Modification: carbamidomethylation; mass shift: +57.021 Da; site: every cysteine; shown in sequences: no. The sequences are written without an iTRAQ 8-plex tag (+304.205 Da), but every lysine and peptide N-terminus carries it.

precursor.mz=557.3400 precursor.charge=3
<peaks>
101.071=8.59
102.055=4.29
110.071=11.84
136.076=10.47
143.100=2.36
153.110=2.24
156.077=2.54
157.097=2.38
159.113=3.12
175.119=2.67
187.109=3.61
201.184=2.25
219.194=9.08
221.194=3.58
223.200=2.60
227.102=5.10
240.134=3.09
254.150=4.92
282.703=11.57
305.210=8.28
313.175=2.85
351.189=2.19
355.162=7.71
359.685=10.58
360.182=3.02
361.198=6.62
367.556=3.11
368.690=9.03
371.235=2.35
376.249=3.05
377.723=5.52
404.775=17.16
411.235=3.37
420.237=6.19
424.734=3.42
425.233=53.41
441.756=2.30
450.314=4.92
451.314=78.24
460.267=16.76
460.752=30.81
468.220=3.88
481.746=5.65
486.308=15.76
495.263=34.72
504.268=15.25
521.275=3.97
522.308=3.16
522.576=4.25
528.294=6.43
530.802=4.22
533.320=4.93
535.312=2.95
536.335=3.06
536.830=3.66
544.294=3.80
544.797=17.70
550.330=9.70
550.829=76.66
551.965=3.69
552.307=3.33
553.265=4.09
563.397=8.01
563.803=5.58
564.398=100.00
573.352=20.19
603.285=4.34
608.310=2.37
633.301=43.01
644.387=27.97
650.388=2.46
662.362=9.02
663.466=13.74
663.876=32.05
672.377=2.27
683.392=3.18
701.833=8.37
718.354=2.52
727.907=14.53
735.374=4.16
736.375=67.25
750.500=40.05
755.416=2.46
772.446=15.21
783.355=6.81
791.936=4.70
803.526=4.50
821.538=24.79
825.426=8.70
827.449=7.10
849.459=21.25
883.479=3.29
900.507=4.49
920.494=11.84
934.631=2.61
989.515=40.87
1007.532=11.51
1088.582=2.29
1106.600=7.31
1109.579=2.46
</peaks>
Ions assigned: 564.398 y2, 451.314 y1, 736.375 b4, 989.515 b7-H2O, 750.500 y4, 821.538 y5, 849.459 b5, 663.466 y3, 920.494 b6, 282.703 y2++, 1007.532 b7, 101.071 imm. Q, 305.210 whole tag, 1106.600 b8, 803.526 y5-H2O, 934.631 y6, 718.354 b4-H2O, 608.310 b3, 1088.582 b8-H2O
Call: TDSQIASVLK
Match probability: 98%
PTMs: only the fixed ones
Molecular formula: C59[13C]14H128N18[15N]2O23
Theoretical neutral mass: 1668.9872 Da
Share of listed intensity explained: 38%
Protein: Uncharacterized protein (PHATRDRAFT_49027, B7G989)
Position in protein: 155-164
Organism: Phaeodactylum tricornutum
Precursor neutral mass: 1668.998 Da
Order taken from the database: T1-S3

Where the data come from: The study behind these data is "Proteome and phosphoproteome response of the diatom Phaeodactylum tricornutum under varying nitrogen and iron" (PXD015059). The sample material stems from Phaeodactylum tricornutum. Sample details: material: cells. Peptides were generated by digestion with trypsin. Acquired on LTQ Orbitrap Velos.